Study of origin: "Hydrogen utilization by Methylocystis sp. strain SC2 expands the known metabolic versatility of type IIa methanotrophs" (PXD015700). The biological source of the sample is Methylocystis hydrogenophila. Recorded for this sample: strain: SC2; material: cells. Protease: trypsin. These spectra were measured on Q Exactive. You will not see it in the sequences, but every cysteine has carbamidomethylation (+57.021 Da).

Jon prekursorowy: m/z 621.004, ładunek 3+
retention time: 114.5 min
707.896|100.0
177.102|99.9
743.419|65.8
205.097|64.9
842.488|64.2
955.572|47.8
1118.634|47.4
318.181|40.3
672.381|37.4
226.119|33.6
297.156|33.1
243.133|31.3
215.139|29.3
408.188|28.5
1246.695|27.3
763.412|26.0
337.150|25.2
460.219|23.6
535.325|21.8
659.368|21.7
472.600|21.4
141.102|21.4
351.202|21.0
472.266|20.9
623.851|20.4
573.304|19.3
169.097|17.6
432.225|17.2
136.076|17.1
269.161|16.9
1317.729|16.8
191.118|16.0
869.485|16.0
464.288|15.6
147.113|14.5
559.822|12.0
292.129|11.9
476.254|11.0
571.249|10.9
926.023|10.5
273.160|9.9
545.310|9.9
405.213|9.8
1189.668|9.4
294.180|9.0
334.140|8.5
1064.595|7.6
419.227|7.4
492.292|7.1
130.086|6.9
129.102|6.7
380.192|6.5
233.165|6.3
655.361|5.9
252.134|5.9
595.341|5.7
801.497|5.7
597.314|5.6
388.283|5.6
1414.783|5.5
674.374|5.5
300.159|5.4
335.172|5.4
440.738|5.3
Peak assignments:
mz,ion
147.113,y1
294.180,y2
351.202,y3
464.288,y4
535.325,y5
672.381,y6
743.419,y7
842.488,y8
955.572,y9
1118.634,y10
559.822,y10²⁺
1189.668,y11
595.341,y11²⁺
1246.695,y12
623.851,y12²⁺
1317.729,y13
659.368,y13²⁺
1414.783,y14
707.896,y14²⁺
205.097,b2
318.181,b3
129.102,y1-H2O
130.086,y1-NH3
655.361,y6-NH3
763.412,y15-H2O²⁺
177.102,a2
141.102,int. PA-CO
169.097,int. PA
215.139,int. IE-CO
226.119,int. PAG
243.133,int. IE
292.129,int. GAY
297.156,int. PAGA
405.213,int. GAYL
460.219,int. PAGAY
573.304,int. PAGAYL
136.076,imm Y
Top candidate: GFIEPAGAYLVAHALGFK
Posterior probability: 99%
Not ruled out: n/a
Backbone bonds with an ion: 16 of 17
Neutral mass: 1859.990 Da
Order taken from the database: G1-F2